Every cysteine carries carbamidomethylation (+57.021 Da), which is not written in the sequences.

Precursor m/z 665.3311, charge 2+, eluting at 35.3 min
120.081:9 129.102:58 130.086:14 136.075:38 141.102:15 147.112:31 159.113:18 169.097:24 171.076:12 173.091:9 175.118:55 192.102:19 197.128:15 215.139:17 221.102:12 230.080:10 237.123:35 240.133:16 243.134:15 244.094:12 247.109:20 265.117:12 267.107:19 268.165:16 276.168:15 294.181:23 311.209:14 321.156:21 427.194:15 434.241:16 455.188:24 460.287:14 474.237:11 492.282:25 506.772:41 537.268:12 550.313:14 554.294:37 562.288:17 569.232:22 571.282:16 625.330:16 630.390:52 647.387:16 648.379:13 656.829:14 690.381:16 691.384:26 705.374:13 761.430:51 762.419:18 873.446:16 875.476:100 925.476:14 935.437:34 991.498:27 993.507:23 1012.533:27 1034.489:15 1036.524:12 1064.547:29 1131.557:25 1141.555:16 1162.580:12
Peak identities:
| m/z | ion |
|---|---|
| 175.118 | y(1) |
| 276.168 | y(2) |
| 460.287 | y(4) |
| 630.390 | y(6) |
| 761.430 | y(7) |
| 875.476 | y(8) |
| 1012.533 | y(9) |
| 506.772 | y(9)(2+) |
| 455.188 | b(4) |
| 569.232 | b(5) |
| 562.288 | y(10)-18(2+) |
| 171.076 | b(2)-18 |
| 427.194 | a(4) |
Proposed peptide: STEHNMGLALTR - firm
Modified residues: none; Chemical formula: C54H92N18O19S; Theoretical neutral mass: 1328.6507 Da; Precursor error: -2.3 ppm; Intensity explained: 31%; Protein match: Alpha-1,6-mannosyl-glycoprotein 2-beta-N-acetylglucosaminyltransferase (MGAT2, Q10469); Location: 314-325; Neutral mass: 1328.648 Da

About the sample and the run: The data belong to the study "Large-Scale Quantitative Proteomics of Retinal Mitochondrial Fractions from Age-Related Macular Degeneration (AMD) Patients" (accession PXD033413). Sampled organism(s): Homo sapiens. Conditions of this sample: material: retinal pigment epithelium, organelle-enriched fraction; clinical group: early AMD (Minnesota Grading System stage 2). Proteolytic enzyme: trypsin. These spectra were measured on Orbitrap Fusion Lumos.